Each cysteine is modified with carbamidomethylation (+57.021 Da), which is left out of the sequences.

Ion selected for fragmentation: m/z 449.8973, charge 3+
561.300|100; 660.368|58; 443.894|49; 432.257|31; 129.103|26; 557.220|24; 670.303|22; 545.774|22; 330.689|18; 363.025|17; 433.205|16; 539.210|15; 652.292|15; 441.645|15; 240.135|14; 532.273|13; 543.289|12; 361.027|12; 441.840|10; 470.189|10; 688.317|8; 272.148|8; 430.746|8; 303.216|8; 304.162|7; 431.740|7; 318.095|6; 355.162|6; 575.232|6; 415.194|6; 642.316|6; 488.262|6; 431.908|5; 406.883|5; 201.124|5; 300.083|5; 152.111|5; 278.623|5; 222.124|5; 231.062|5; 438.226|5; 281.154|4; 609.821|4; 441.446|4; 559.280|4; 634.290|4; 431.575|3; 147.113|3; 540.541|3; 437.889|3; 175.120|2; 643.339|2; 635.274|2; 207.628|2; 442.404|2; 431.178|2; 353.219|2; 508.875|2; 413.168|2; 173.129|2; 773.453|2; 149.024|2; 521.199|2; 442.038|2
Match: EKDDSLVEERK
Est. probability: 99%
Molecular formula: C55H94N16O23; Precursor error: +1.7 ppm; Bond coverage: 10 of 10; Protein match: Cyclin-dependent kinase-like 2 (CDKL2, Q92772); Location: 325-335; Precursor neutral mass: 1346.670 Da; Residues whose order the peaks leave open: none
Marked peaks:
561.300|100 [y4]; 660.368|58 [y5]; 443.894|49 [precursor-H2O^3]; 432.257|31 [y3]; 129.103|26 [y1-H2O]; 557.220|24 [b5-H2O]; 670.303|22 [b6-H2O]; 545.774|22 [y9^2]; 330.689|18 [y5^2]; 363.025|17 [?]; 433.205|16 [?]; 539.210|15 [?]; 652.292|15 [?]; 441.645|15 [?]; 240.135|14 [b2-H2O]; 532.273|13 [?]; 543.289|12 [y4-H2O]; 361.027|12 [?]; 441.840|10 [?]; 470.189|10 [b4-H2O]; 688.317|8 [b6]; 272.148|8 [y4-H2O^2]; 430.746|8 [y7^2]; 303.216|8 [y2]; 304.162|7 [?]; 431.740|7 [?]; 318.095|6 [int(DDS)]; 355.162|6 [b3-H2O]; 575.232|6 [b5]; 415.194|6 [int(EER)]; 642.316|6 [?]; 488.262|6 [y8^2]; 431.908|5 [?]; 406.883|5 [y10^3]; 201.124|5 [int(SL)]; 300.083|5 [int(DDS-H2O)]; 152.111|5 [y2^2]; 278.623|5 [?]; 222.124|5 [?]; 231.062|5 [int(DD)]; 438.226|5 [?]; 281.154|4 [y4^2]; 609.821|4 [y10^2]; 441.446|4 [?]; 559.280|4 [?]; 634.290|4 [?]; 431.575|3 [?]; 147.113|3 [y1]; 540.541|3 [?]; 437.889|3 [?]; 175.120|2 [?]; 643.339|2 [y5-NH3]; 635.274|2 [?]; 207.628|2 [y3-H2O^2]; 442.404|2 [?]; 431.178|2 [int(DDSL)]; 353.219|2 [?]; 508.875|2 [?]; 413.168|2 [?]; 173.129|2 [int(SL-CO)]; 773.453|2 [y6]; 149.024|2 [?]; 521.199|2 [?]; 442.038|2 [?]

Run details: Sample origin: Homo sapiens. Cleavage enzyme: trypsin. Fragmented using HCD.